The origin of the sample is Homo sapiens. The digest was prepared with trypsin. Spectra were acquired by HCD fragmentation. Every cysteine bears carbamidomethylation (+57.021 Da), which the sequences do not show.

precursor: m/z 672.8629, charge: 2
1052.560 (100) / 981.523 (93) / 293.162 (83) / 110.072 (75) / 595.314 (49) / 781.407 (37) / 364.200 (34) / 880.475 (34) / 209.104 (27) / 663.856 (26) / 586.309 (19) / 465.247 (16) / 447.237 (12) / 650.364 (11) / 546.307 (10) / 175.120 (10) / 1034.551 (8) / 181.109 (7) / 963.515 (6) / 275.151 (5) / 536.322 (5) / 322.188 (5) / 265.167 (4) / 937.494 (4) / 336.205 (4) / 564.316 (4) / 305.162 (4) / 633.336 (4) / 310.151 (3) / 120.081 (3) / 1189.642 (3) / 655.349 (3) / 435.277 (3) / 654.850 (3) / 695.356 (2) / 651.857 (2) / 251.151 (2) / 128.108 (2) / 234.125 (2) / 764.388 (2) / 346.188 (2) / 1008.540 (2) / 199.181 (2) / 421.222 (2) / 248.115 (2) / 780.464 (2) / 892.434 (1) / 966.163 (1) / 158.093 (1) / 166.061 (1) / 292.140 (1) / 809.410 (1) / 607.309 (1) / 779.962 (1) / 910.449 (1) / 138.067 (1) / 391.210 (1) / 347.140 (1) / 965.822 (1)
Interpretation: [+42.0106]-LHATVMNTLFR [almost certain, 99%]
Precursor error: +6.9 ppm
Intensity explained: 95%
Bonds covered: 10 of 10
Protein match: Activating signal cointegrator 1 complex subunit 1 (ASCC1, Q8N9N2)
Position in protein: 304-314
Order not fixed by the main ion series: none
Interpreted peaks: 110.072 -> Imm-H, 120.081 -> Imm-F, 128.108 -> a1, 158.093 -> y1-NH3, 175.120 -> y1, 181.109 -> internal-HA-CO, 209.104 -> internal-HA, 265.167 -> a2, 275.151 -> b2-H2O, 292.140 -> internal-HAT-H2O, 293.162 -> b2, 305.162 -> y2-NH3, 310.151 -> internal-HAT, 322.188 -> y2, 336.205 -> a3, 346.188 -> b3-H2O, 347.140 -> internal-MNT, 364.200 -> b3, 391.210 -> y6 2+, 435.277 -> y3, 447.237 -> b4-H2O, 465.247 -> b4, 536.322 -> y4, 546.307 -> b5-H2O, 564.316 -> b5, 586.309 -> y10-H2O 2+, 595.314 -> y10 2+, 633.336 -> y5-NH3, 650.364 -> y5, 663.856 -> precursor-H2O 2+, 695.356 -> b6, 781.407 -> y6, 880.475 -> y7, 892.434 -> b8-H2O, 910.449 -> b8, 963.515 -> y8-H2O, 981.523 -> y8, 1034.551 -> y9-H2O, 1052.560 -> y9